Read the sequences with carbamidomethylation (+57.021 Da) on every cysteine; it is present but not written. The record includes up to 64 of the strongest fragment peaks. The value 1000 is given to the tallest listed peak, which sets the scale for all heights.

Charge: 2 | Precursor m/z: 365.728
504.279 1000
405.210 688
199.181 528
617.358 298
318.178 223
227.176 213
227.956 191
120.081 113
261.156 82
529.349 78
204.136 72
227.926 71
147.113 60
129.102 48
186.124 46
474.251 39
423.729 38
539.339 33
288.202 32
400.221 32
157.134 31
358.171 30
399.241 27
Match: ILVSGGGK
Confidence: 0.70
Also possible: LLVSGGGK (confidence 0.30)
Precursor neutral mass: 729.441 Da
Fragment annotation (first sequence): 129.102 [y1-H2O], 147.113 [y1], 186.124 [y2-H2O], 199.181 [a2], 204.136 [y2], 227.176 [b2], 261.156 [y3], 318.178 [y4], 405.210 [y5], 504.279 [y6], 617.358 [y7]

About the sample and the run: The study covers Mus musculus and Heterocephalus glaber. enzyme=trypsin. The mass spectrometer used was Orbitrap Exploris 480, with HCD as the fragmentation method.